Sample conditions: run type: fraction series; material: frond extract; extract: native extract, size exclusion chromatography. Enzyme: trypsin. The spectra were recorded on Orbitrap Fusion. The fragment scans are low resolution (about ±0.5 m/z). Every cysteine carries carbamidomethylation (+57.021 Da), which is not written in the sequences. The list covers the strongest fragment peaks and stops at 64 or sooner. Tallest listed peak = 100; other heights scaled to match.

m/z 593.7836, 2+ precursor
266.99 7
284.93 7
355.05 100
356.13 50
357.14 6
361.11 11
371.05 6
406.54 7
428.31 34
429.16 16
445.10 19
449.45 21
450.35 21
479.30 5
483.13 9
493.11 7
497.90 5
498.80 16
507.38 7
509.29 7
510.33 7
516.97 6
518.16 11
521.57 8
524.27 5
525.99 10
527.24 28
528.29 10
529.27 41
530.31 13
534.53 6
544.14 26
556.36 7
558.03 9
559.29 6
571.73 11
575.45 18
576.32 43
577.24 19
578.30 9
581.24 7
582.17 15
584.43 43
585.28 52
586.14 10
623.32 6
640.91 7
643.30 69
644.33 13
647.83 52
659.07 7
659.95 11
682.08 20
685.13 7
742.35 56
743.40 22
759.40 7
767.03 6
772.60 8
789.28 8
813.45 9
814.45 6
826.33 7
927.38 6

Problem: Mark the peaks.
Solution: 361.11 (y2), 529.27 (y4), 643.30 (y5), 742.35 (y6), 813.45 (y7), 927.38 (y8), 445.10 (b5), 544.14 (b6), 826.33 (b9), 527.24 (b6-NH3), 584.43 (parent-H2O++), 528.29 (b6-NH3 13C), 530.31 (y4 13C), 644.33 (y5 13C), 743.40 (y6 13C), 814.45 (y7 13C)

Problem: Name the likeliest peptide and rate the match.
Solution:
1) GSDNAVNPAWR | secure, 99%

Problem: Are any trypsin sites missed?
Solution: Zero.